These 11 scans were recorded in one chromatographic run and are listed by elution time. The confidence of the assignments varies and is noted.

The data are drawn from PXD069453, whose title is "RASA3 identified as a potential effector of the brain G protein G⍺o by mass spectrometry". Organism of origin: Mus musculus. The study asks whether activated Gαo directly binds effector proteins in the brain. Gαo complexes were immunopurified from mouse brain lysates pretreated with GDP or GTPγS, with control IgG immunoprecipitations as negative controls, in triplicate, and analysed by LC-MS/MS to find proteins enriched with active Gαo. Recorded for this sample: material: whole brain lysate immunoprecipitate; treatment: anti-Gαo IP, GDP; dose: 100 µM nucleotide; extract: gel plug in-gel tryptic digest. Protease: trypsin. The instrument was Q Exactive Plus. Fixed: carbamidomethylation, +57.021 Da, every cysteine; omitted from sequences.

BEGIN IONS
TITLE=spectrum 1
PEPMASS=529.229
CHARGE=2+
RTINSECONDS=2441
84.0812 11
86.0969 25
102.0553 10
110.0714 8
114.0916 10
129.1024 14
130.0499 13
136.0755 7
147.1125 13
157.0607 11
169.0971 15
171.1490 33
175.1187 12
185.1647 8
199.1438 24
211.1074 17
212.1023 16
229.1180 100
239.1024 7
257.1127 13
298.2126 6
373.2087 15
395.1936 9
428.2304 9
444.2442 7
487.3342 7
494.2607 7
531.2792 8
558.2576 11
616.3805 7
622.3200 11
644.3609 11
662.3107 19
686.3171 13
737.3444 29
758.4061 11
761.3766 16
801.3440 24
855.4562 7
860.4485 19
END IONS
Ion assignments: 147.11 = y1 | 395.19 = y3 | 558.26 = y4 | 686.32 = y6 | 801.34 = y7 | 257.11 = b2 | 129.10 = y1-H2O | 494.26 = y4-CH4SO | 622.32 = y6-CH4SO | 737.34 = y7-CH4SO | 239.10 = b2-H2O | 130.05 = a1 | 229.12 = a2 | 84.08 = imm(K-NH3) | 136.08 = imm(Y)
What it could be:
1. [Acetyl]-DVDGAYM[Oxidation]TK [75%]

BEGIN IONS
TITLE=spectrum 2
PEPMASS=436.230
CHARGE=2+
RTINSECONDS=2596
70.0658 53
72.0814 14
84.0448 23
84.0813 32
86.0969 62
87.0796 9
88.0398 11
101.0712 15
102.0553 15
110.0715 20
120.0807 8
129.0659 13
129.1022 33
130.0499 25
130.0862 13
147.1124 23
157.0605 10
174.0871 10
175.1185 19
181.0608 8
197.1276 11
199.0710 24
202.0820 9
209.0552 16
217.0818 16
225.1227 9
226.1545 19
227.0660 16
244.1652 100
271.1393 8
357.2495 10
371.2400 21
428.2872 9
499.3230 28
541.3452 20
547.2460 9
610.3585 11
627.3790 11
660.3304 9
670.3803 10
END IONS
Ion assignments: 147.11 = y1 | 244.17 = y2 | 357.25 = y3 | 428.29 = y4 | 499.32 = y5 | 627.38 = y6 | 129.10 = y1-H2O | 130.09 = y1-NH3 | 226.15 = y2-H2O | 610.36 = y6-NH3 | 227.07 = b2-H2O | 130.05 = a1 | 217.08 = a2 | 271.14 = int QAA | 70.07 = imm(P) | 84.04 = imm(Q-NH3) | 84.08 = imm(K-NH3) | 86.10 = imm(L/I) | 88.04 = imm(D) | 101.07 = imm(Q)
What it could be:
1. [Acetyl]-DSQAALPK [85%]
Modifications: acetylation on the N-terminus

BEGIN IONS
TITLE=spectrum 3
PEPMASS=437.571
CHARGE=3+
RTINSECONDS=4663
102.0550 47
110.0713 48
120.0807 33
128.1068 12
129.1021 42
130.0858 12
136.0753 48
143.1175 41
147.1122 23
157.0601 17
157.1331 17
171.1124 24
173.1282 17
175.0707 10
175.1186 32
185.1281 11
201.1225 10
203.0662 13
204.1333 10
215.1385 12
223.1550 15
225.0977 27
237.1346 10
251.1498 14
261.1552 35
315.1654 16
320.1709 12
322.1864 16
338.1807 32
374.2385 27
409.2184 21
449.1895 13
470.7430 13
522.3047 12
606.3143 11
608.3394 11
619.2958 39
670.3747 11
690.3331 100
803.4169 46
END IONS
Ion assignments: 175.12 = y1 | 449.19 = y3 | 225.10 = y3^2 | 619.30 = y5 | 690.33 = y6 | 803.42 = y7 | 470.74 = y8^2 | 606.31 = y11^2 | 171.11 = b2 | 143.12 = a2 | 157.13 = int AL-CO | 173.13 = int LS-CO | 185.13 = int AL | 201.12 = int LS | 223.16 = int HI-CO | 251.15 = int HI | 320.17 = int LSH-H2O | 322.19 = int HIA | 338.18 = int LSH | 409.22 = int ALSH | 110.07 = imm(H)
What it could be:
1. VALSHIAGLCNR [99%]
Modifications: only the fixed ones

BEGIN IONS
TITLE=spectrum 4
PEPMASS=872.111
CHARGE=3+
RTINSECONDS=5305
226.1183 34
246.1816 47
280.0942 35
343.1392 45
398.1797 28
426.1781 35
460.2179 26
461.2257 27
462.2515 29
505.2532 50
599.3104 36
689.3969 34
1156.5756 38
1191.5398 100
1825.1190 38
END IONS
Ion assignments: 246.18 = y2 | 462.25 = y4 | 599.31 = y5 | 1156.58 = y10 | 689.40 = b6
What it could be:
1. LKQTFAPQSGPQSSSDILEHTDVK picked at isotope +1 [60%]

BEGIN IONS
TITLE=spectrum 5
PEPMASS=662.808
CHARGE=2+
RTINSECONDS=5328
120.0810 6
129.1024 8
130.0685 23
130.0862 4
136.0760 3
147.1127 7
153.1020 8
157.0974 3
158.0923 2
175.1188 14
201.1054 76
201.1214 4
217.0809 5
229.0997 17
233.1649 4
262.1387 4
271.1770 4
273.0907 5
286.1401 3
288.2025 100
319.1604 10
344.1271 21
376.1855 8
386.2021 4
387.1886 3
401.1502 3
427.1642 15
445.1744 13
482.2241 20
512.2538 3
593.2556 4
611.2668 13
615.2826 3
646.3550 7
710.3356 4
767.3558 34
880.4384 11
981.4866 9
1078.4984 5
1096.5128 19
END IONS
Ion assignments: 147.11 = y1 | 262.14 = y2 | 319.16 = y3 | 482.22 = y4 | 611.27 = y5 | 710.34 = y6 | 767.36 = y7 | 880.44 = y8 | 981.49 = y9 | 1096.51 = y10 | 229.10 = b2 | 344.13 = b3 | 445.17 = b4 | 615.28 = b6 | 129.10 = y1-H2O | 130.09 = y1-NH3 | 593.26 = y5-H2O | 1078.50 = y10-H2O | 427.16 = b4-H2O | 201.11 = a2 | 157.10 = int GV | 217.08 = int DT | 286.14 = int GVE | 387.19 = int DTLG | 136.08 = imm(Y)
What it could be:
1. [Delta:H(2)C(2)]-AMDTLGVEYGDK [85%]
Modifications: an acetaldehyde adduct on the N-terminus

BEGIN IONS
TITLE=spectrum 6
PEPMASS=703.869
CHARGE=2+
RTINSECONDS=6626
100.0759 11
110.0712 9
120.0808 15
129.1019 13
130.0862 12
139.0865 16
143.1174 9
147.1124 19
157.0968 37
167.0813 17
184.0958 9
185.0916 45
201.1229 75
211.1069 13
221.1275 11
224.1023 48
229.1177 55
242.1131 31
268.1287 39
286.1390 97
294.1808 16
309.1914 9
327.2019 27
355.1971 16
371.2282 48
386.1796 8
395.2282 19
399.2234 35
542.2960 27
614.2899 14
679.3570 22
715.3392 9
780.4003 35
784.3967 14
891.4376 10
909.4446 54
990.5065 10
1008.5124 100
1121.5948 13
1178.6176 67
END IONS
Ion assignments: 147.11 = y1 | 294.18 = y2 | 395.23 = y3 | 542.30 = y4 | 679.36 = y5 | 780.40 = y6 | 909.44 = y7 | 1008.51 = y8 | 1121.59 = y9 | 1178.62 = y10 | 229.12 = b2 | 286.14 = b3 | 399.22 = b4 | 129.10 = y1-H2O | 130.09 = y1-NH3 | 891.44 = y7-H2O | 990.51 = y8-H2O | 211.11 = b2-H2O | 268.13 = b3-H2O | 100.08 = a1 | 201.12 = a2 | 371.23 = a4 | 386.18 = int THF | 110.07 = imm(H) | 120.08 = imm(F)
What it could be:
1. [Delta:H(2)C(2)]-TTGIVETHFTFK [85%]
Modifications: an acetaldehyde adduct on the N-terminus

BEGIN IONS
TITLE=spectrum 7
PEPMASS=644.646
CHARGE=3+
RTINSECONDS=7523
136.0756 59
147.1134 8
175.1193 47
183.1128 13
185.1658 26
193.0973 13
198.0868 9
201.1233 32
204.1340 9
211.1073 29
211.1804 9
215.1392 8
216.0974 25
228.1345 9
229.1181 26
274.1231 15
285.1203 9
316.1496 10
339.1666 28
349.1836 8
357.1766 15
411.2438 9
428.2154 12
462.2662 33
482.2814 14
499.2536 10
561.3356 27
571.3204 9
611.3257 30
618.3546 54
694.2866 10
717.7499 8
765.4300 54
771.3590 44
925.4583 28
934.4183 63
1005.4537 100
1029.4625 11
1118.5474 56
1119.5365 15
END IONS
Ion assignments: 175.12 = y1 | 411.24 = y3 | 482.28 = y4 | 611.33 = y5 | 771.36 = y6 | 934.42 = y7 | 1005.45 = y8 | 1118.55 = y9 | 229.12 = b2 | 357.18 = b3 | 428.22 = b4 | 499.25 = b5 | 211.11 = b2-H2O | 339.17 = b3-H2O | 201.12 = a2 | 198.09 = int SQ-H2O | 216.10 = int SQ | 316.15 = int SDL | 136.08 = imm(Y)
What it could be:
1. [Acetyl]-VSQAASDLLAYCEAHVR [90%]
Modifications: acetylation on the N-terminus

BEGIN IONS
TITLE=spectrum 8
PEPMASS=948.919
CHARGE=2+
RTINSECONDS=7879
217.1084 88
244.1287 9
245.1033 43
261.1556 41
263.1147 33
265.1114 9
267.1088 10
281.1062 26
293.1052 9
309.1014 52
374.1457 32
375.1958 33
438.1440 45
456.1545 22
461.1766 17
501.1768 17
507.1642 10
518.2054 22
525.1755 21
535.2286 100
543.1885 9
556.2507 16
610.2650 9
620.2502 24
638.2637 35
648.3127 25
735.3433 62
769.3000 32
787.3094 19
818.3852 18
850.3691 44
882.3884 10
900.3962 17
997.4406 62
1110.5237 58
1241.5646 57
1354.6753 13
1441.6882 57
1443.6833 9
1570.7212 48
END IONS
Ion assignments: 261.16 = y2 | 375.20 = y3 | 535.23 = y4 | 648.31 = y5 | 735.34 = y6 | 850.37 = y7 | 997.44 = y8 | 1110.52 = y9 | 1241.56 = y10 | 1441.69 = y12 | 1570.72 = y13 | 456.15 = b3 | 543.19 = b4 | 787.31 = b6 | 900.40 = b7 | 244.13 = y2-NH3 | 518.21 = y4-NH3 | 263.11 = b2-CH4SO | 309.10 = b2-H2O | 438.14 = b3-H2O | 525.18 = b4-H2O | 638.26 = b5-H2O | 769.30 = b6-H2O | 882.39 = b7-H2O | 267.11 = int HE
What it could be:
1. [Acetyl]-M[Oxidation]HESLMLFDSICNNK [85%]
Modifications: acetylation on the N-terminus and oxidation on M1

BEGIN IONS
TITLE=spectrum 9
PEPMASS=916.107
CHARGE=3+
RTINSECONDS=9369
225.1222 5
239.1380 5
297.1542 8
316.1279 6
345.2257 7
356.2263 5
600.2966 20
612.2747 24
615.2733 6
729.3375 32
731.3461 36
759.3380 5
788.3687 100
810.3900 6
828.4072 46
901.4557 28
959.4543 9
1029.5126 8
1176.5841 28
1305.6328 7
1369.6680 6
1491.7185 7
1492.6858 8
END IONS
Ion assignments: 345.23 = y3 | 731.35 = y6 | 788.37 = y7 | 901.46 = y8 | 1029.51 = y9 | 1176.58 = y10 | 1305.63 = y11 | 1491.72 = y12 | 810.39 = y13^2 | 600.30 = b6 | 729.34 = b7 | 828.41 = b8 | 959.45 = b9 | 239.14 = b2-H2O | 297.15 = int PAQ | 316.13 = int WE | 612.27 = int PAQWE
What it could be:
1. [Acetyl]-ITGTNAEVMPAQWEFQIGPCEGIR [90%]
Modifications: acetylation on the N-terminus

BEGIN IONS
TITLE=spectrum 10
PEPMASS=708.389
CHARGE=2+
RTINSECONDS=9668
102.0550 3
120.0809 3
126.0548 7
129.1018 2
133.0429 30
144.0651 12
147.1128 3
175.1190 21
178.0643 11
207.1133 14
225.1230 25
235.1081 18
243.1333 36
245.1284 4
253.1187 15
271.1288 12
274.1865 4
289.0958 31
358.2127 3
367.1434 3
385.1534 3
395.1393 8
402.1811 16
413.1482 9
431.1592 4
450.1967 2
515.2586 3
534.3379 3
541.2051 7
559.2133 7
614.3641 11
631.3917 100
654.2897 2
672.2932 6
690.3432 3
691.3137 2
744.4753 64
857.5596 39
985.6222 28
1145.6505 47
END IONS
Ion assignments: 175.12 = y1 | 274.19 = y2 | 534.34 = y4 | 631.39 = y5 | 744.48 = y6 | 857.56 = y7 | 985.62 = y8 | 1145.65 = y9 | 271.13 = b2 | 431.16 = b3 | 559.21 = b4 | 672.29 = b5 | 614.36 = y5-NH3 | 253.12 = b2-H2O | 413.15 = b3-H2O | 541.21 = b4-H2O | 654.29 = b5-H2O | 144.07 = a1 | 243.13 = a2 | 245.13 = int PF | 289.10 = int CQ | 358.21 = int LPF | 402.18 = int CQL | 102.06 = imm(E) | 120.08 = imm(F) | 133.04 = imm(C(cam))
What it could be:
1. [Acetyl]-EVCQLLPFLVR [50%]

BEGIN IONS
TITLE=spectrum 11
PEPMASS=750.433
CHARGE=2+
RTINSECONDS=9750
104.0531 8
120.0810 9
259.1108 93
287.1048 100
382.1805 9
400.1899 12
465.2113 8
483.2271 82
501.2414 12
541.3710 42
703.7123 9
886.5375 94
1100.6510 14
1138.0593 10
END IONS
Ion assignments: 541.37 = y5 | 886.54 = y8 | 287.10 = b2 | 400.19 = b3 | 501.24 = b4 | 382.18 = b3-H2O | 483.23 = b4-H2O | 259.11 = a2 | 104.05 = imm(M) | 120.08 = imm(F)
What it could be:
1. [Delta:H(2)C(2)]-EMLTLPTFPVVVK [40%]